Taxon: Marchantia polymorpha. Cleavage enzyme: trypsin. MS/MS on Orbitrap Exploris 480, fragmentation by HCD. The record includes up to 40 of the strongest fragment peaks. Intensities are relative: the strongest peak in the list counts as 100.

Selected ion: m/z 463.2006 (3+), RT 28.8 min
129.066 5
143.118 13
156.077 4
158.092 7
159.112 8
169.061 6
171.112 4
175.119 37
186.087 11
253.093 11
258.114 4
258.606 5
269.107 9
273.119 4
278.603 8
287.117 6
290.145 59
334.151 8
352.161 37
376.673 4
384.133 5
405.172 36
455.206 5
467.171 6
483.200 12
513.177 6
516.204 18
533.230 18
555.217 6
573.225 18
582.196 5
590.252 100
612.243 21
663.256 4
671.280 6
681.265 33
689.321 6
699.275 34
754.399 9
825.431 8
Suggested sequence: VDHMESVGQDDR
Certainty: 99%
Elemental formula: C54H86N18O23S | Monoisotopic mass: 1386.5834 Da | Explained intensity: 85% | Protein: J domain-containing protein (AXG93_2189s1230, A0A176WQV3)
Peak annotations: 158.092 [y1-NH3], 175.119 [y1], 186.087 [int(GQ)], 253.093 [int(DH)], 258.114 [y4-H2O^2], 258.606 [y4-NH3^2], 269.107 [int(HM)], 273.119 [y2-NH3], 287.117 [y5-NH3^2], 290.145 [y2], 334.151 [b3-H2O], 352.161 [b3], 384.133 [int(DHM)], 405.172 [y3], 455.206 [a4], 483.200 [b4], 513.177 [int(DHME)], 516.204 [y4-NH3], 533.230 [y4], 573.225 [y5-NH3], 590.252 [y5], 612.243 [b5], 671.280 [a6], 681.265 [b6-H2O], 689.321 [y6], 699.275 [b6]